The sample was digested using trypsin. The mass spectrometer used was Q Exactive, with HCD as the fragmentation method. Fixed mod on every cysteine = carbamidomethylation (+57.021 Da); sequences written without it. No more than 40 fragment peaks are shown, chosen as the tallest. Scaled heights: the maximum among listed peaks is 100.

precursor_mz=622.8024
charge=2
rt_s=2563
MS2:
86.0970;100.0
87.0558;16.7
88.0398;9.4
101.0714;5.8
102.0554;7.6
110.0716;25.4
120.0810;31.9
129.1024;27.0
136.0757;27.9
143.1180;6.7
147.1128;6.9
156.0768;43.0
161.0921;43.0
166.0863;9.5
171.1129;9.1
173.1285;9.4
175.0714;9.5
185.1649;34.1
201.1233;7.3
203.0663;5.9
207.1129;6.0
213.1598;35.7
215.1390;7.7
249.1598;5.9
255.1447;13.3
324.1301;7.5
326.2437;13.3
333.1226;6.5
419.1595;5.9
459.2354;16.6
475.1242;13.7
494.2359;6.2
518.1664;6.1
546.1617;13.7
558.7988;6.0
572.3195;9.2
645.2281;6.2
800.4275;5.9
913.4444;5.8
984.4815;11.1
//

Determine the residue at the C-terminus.
That is histidine (H).

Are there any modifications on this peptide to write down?
No, nothing to report.

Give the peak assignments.
  156.08 y1 +H
  255.14 y2 +V
  459.24 y4 +GF
  572.32 y5 +L
  800.43 y7 +DL
  203.07 b2 +DS
  88.04 a1
  175.07 a2
  143.12 LG-CO internal
  171.11 LG internal
  86.10 L/I immonium
  87.06 N immonium
  101.07 Q immonium
  110.07 H immonium
  120.08 F immonium

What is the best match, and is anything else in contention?
DSNQDLLGFVH, 99%